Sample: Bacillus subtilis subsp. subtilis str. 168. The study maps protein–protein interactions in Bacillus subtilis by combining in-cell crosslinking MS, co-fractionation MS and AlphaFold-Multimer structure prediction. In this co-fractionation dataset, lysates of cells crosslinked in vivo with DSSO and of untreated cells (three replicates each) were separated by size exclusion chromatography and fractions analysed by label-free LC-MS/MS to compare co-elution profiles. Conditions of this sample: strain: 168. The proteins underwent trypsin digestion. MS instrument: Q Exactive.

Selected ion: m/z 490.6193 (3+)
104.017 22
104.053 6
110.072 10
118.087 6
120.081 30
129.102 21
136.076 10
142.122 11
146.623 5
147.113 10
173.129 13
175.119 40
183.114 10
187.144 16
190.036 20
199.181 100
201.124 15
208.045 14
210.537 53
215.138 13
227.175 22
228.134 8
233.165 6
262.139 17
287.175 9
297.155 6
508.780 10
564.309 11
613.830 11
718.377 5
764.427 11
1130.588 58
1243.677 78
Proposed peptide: LIINSIQDELRR
Posterior probability: 90%
Competing matches: none close
PTMs: none
Molecular formula: C63H112N20O20
Theoretical neutral mass: 1468.8362 Da
Precursor mass error: -0.1 ppm
Backbone bonds with an ion: 5 of 11
Species: Bacillus subtilis
Residues the ladder does not order: S5-D8, E9-R11
Peak labels: 175.119 -> y1 | 287.175 -> y4^2+ | 508.780 -> y8^2+ | 1130.588 -> y9 | 1243.677 -> y10 | 227.175 -> b2 | 613.830 -> y10-NH3^2+ | 199.181 -> a2 | 173.129 -> internal SI-CO | 183.114 -> internal SI-H2O | 201.124 -> internal SI | 228.134 -> internal IN